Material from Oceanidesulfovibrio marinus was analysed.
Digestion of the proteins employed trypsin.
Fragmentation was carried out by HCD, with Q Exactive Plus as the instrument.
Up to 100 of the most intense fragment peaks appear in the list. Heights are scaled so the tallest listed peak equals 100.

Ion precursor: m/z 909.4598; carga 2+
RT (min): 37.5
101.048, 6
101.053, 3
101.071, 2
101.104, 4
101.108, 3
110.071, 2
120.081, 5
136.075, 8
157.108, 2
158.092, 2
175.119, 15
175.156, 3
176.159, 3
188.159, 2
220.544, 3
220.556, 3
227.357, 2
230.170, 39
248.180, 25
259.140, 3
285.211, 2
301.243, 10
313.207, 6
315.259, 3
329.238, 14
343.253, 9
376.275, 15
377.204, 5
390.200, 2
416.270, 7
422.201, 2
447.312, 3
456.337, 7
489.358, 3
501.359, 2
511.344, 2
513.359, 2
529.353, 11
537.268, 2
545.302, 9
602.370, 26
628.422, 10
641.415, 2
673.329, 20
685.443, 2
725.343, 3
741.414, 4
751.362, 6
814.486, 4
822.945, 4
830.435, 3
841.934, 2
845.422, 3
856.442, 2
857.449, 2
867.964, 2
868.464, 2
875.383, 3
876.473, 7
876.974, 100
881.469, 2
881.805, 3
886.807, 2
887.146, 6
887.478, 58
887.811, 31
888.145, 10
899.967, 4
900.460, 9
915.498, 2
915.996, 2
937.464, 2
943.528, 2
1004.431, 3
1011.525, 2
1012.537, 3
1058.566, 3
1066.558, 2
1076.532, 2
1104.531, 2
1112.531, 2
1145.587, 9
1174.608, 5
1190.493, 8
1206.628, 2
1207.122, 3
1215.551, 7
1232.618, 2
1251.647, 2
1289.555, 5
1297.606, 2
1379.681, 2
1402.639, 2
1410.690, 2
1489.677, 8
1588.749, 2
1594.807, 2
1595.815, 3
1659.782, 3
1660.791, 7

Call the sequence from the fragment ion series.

The uncharged mass of the precursor at m/z 909.4598 (2+) is 1816.905 Da.

y series (read from the C-terminus; start 19.018, water plus a proton):
y1 175.119: +156.101 = R
y? 673.329: +498.210 = an open gap
y? 875.383: +202.054 = perhaps D + S (order unknown)
y? 1004.431: +129.048 = E
y? 1190.493: +186.062 = perhaps W, or A + D, or E + G (order unknown)
y? 1289.555: +99.062 = V
y? 1402.639: +113.084 = L/I
y? 1489.677: +87.038 = S
Whole peptide (MH+) minus the last y ion: 328.24 = V with the terminal +229.16

In the b series, reading runs from the N-terminus and begins at a proton (1.007):
b1 329.238: +328.231 = V with the terminal +229.16
b2 416.270: +87.032 = S
b3 529.353: +113.083 = L/I
b4 628.422: +99.069 = V
b5 685.443: +57.021 = G
b6 814.486: +129.043 = E
b7 943.528: +129.042 = E
b9 1145.587: +202.059 = perhaps A + M, or D + S (order unknown)
b10 1232.618: +87.031 = S
b11 1379.681: +147.063 = F
(MH+ - H2O) less the final b ion: 420.22 = an open gap

Given the precursor mass, the b ion at 1379.681 and the y ion at 175.119 break bonds that are 264.12 apart: perhaps T + Y (order unknown)

These steps get as far as [TMT6plex]-VSLVGEE[gap 202.059]SF[gap 264.12]R, leaving the gaps open. I and L are not distinguished.

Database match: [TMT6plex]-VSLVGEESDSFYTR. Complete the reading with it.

SD weighs 202.059, for the gap of 202.059.
YT weighs 264.111, for the gap of 264.12.
The whole peptide comes to 1816.905 Da, against 1816.905 measured.

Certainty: 0.99
Interpreted peaks:
ion	m/z
imm(F)	120.081
imm(Y)	136.075
y1-H2O	157.108
y1-NH3	158.092
y1	175.119
cleaved tag	230.170
y2-NH3	259.140
a1	301.243
b1	329.238
b2	416.270
y3-NH3	422.201
a3	501.359
b3-H2O	511.344
b3	529.353
b4	628.422
y5	673.329
b5	685.443
b6	814.486
y7	875.383
precursor-H2O++	900.460
b7	943.528
y8	1004.431
b9	1145.587
y10	1190.493
b10	1232.618
y11	1289.555
b11	1379.681
y12	1402.639
y13	1489.677